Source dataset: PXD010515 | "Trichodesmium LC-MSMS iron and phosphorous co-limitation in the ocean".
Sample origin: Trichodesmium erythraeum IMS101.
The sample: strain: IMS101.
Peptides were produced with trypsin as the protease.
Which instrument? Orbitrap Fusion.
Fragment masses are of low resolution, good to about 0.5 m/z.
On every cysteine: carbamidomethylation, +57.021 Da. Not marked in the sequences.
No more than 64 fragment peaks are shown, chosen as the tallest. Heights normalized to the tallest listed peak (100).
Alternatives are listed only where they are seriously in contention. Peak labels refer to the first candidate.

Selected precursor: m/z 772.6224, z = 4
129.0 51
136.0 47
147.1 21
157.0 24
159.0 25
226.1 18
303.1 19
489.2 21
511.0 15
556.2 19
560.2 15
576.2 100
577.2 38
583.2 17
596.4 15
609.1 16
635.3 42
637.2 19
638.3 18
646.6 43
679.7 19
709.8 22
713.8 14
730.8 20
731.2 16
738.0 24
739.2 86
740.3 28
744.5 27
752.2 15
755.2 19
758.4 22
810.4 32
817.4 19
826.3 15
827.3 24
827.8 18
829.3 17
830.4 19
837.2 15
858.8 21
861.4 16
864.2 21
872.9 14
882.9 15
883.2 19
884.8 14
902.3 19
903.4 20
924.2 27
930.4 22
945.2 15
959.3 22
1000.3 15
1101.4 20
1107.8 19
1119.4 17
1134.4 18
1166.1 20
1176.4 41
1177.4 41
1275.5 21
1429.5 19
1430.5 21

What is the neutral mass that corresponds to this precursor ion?
3086.460 Da, i.e. (m/z − 1.00728) × 4.

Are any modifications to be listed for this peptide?
Yes, the peptide carries oxidation on M10.

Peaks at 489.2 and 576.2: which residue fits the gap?
A residue mass of 87.0, that of serine (S), matches the observed gap of 87.0.

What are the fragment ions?
303.1 = y3 +AGR; 489.2 = y4 +W; 576.2 = y5 +S; 739.2 = y6 +Y; 902.3 = y7 +Y; 959.3 = y8 +G; 1119.4 = y9 +C; 560.2 = y9++; 1176.4 = y10 +G; 1275.5 = y11 +V; 1429.5 = y13 +GP; 827.3 = y15++ +SH; 635.3 = y17+++ +HI; 882.9 = y24+++; 157.0 = b2 +GV; 596.4 = b6; 830.4 = b15++; 858.8 = b16++ +G; 1101.4 = y9-H2O; 1166.1 = b22-H2O++; 129.0 = a2; 136.0 = imm Y; 159.0 = imm W; 577.2 = y5 M+1; 740.3 = y6 M+1

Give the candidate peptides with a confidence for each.
GVVWGPVKDM(ox)VHISHGPVGCGYYSWAGR - high

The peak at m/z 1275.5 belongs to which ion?
m/z 1275.5 is assigned as y11, that is, the last 11 residues (VGCGYYSWAGR), charge 1+.

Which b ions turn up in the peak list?
b2, b6, b15 and b16.